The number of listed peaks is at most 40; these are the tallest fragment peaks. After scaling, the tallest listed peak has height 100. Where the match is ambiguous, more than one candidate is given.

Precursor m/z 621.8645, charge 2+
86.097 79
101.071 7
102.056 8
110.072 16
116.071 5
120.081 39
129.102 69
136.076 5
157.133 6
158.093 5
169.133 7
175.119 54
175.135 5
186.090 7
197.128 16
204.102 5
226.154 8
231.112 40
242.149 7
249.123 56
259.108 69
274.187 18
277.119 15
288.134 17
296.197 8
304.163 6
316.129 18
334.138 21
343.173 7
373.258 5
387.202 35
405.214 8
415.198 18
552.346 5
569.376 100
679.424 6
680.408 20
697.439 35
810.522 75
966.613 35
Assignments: 86.097 (L/I immonium) | 101.071 (Q immonium) | 102.056 (a(1)) | 120.081 (F immonium) | 158.093 (y(1)-NH3) | 169.133 (PV-CO internal) | 175.119 (y(1)) | 197.128 (PV internal) | 242.149 (LQ internal) | 249.123 (a(2)) | 259.108 (b(2)-H2O) | 274.187 (y(2)) | 277.119 (b(2)) | 296.197 (PVV internal) | 316.129 (b(3)-H2O) | 334.138 (b(3)) | 373.258 (y(3)) | 415.198 (b(4)-H2O) | 552.346 (y(5)-NH3) | 569.376 (y(5)) | 680.408 (y(6)-NH3) | 697.439 (y(6)) | 810.522 (y(7)) | 966.613 (y(9))
First choice: EFGVLQPVVVR
Estimated probability: 99%
Modifications: none | Error: +1.0 ppm | Matched intensity: 75% | Cleavages seen: 8 of 10 | Measured neutral mass: 1241.714 Da | Order taken from the database: E1-F2, P7-V8

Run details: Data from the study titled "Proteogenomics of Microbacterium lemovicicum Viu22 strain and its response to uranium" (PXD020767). Organism: Microbacterium sp. LEw-1055. Recorded for this sample: strain: Viu22. The proteins had been digested by trypsin. Run on Q Exactive HF.